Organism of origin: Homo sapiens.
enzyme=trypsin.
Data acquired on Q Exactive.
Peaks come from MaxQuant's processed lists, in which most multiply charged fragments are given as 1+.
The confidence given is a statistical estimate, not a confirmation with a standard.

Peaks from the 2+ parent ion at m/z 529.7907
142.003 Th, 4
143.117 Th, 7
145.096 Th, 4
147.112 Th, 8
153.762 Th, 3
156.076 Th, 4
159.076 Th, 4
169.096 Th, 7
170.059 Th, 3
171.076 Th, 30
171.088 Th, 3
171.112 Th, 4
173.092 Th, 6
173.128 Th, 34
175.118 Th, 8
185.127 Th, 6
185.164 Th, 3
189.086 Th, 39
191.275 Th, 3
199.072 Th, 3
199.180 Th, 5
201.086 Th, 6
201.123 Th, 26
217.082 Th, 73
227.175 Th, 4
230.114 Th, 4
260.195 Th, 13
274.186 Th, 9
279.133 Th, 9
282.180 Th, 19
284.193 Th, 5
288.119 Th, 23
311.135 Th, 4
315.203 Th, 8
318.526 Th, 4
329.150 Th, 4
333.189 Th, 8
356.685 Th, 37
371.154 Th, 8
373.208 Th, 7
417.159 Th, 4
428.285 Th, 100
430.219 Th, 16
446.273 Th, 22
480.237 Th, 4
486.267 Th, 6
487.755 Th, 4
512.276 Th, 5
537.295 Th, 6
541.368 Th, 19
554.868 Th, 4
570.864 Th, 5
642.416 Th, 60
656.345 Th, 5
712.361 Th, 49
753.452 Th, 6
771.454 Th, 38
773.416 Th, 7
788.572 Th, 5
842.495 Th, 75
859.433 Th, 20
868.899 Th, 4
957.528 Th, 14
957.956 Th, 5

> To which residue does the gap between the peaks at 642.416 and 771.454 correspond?
The observed gap, 129.038, agrees with the residue mass of glutamate (E), 129.043.

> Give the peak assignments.
y1 at 147.112, y2 at 260.195, y4 at 428.285, y5 at 541.368, y6 at 642.416, y7 at 771.454, y8 at 842.495, y9 at 957.528, b2 at 217.082, b3 at 288.119, b4 at 417.159, y7-H2O at 753.452, b2-H2O at 199.072, a2 at 189.086, PA internal at 169.096, AE-CO internal at 173.092, AL internal at 185.127, AE internal at 201.086, LPA internal at 282.180

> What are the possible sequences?
TDAETLPALK [secure, 99%]

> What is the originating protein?
Bifunctional 3'-phosphoadenosine 5'-phosphosulfate synthase 1 (PAPSS1, O43252), residues 249 to 258.

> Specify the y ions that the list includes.
y1, y2, y4, y5, y6, y7, y8 and y9.

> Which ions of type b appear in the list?
b2, b3 and b4.

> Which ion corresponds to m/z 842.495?
Peak m/z 842.495 -> y8: the last 8 residues (AETLPALK), charge 1+.